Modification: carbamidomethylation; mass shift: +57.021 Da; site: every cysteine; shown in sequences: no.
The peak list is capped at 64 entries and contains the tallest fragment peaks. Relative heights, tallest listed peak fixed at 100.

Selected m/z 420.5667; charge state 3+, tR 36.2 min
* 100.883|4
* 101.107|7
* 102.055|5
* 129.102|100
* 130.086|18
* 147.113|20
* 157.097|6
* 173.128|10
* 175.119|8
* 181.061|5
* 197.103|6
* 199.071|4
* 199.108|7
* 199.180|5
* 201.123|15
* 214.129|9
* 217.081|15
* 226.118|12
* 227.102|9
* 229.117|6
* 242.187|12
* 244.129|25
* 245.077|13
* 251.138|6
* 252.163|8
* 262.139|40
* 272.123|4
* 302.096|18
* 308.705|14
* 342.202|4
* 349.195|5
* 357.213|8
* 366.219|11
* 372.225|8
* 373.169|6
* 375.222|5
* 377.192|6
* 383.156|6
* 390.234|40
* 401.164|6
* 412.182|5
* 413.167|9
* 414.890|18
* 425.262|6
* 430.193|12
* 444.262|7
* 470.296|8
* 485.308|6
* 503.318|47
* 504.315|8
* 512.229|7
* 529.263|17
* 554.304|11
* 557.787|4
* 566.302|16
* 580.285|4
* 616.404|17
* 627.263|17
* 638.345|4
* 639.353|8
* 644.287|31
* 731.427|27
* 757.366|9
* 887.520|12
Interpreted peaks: y(1)+ +K 147.11 | y(2)+ +D 262.14 | y(3)+ +K 390.23 | y(4)+ +L 503.32 | y(4)++ 252.16 | y(5)+ +L 616.40 | y(5)++ 308.71 | y(6)+ +D 731.43 | y(6)++ 366.22 | y(8)+ +GV 887.52 | y(8)++ 444.26 | y(10)++ +DE 566.30 | b(2)+ +KD 244.13 | b(3)+ +E 373.17 | b(4)+ +G 430.19 | b(5)+ +V 529.26 | b(6)+ +D 644.29 | b(7)+ +L 757.37 | y(1)-H2O+ 129.10 | y(1)-NH3+ 130.09 | y(3)-H2O+ 372.23 | y(4)-H2O+ 485.31 | y(6)-H2O++ 357.21 | y(10)-NH3++ 557.79 | b(2)-H2O+ 226.12 | b(2)-NH3+ 227.10 | b(4)-H2O+ 412.18 | b(4)-NH3+ 413.17 | b(5)-NH3+ 512.23 | b(6)-NH3+ 627.26 | a(1)+ 101.11 | p-NH3+++ 414.89 | internal GV 157.10 | internal DL-CO 201.12 | internal DE-CO 217.08 | internal DL 229.12 | internal LK 242.19 | internal DE 245.08 | internal GVD 272.12 | internal DEG 302.10 | internal DLL 342.20 | internal DEGV 401.16 | internal DLLK 470.30 | Imm-E 102.06
Possible peptides:
1. KDEGVDLLKDK (99%)
Modified residues: none; Elemental formula: C54H94N14O20; Precursor mass error: +1.1 ppm; Bonds covered: 10 of 10; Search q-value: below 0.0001; Neutral mass: 1258.678 Da; Stretches of unproven order: none

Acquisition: Biological source: Marchantia polymorpha. Sample details: run type: fraction series; material: thallus with rhizoids; pooled conditions: Tak-1, Tak-2, Mpfer-1, Mpmri-1; extract: strong cation exchange fractionation; fraction: SCX fraction 8. Proteins were proteolysed with trypsin. Instrument: Q Exactive Plus; fragmentation: HCD.